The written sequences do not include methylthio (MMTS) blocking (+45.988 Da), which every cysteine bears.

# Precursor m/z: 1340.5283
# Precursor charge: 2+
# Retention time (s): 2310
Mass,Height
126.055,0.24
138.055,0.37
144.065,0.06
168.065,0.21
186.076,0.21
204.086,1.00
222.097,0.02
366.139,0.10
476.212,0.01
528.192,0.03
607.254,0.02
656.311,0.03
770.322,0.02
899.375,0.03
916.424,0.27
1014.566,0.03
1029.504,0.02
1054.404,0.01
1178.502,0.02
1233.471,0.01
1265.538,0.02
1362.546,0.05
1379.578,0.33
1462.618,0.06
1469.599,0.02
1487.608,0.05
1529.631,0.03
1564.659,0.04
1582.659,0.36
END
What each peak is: y5 656.311, y7 +PY 916.424, y8 +I 1029.504, y9 +C 1178.502, y10 +S 1265.538, b10 1233.471, HexNAc fragment 138.055, HexNAc fragment 144.065, HexNAc-2H2O 168.065, HexNAc-H2O 186.076, HexNAc 204.086, HexHexNAc 366.139, Hex2HexNAc 528.192, Y0 1379.578, Y1 1582.659, int(PYSQ) 476.212, int(PYSQM) 607.254, int(PYSQMY) 770.322
Call: N(HexNAc4Hex3)SCIPYSQMYK selected as M+2 [90%]
Modified residues: an N-glycan of composition HexNAc4Hex3 on N1 | Monoisotopic mass: 2677.0479 Da | Matched intensity: 84% | Cleavages seen: 6 of 10 | From protein: Riboflavin-binding protein (EOD39_6536, A0A444U9V3) | Location: 151-161 | Observed mass: 2679.042 Da (M+2 peak) | Order not shown by the fragments: P5-Y6, S7-Y10

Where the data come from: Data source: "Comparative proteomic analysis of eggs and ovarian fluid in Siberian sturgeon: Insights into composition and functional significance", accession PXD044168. Origin (species): Acipenser baerii. Cleavage enzyme: trypsin. Mass spectrometer used: Orbitrap Exploris 480.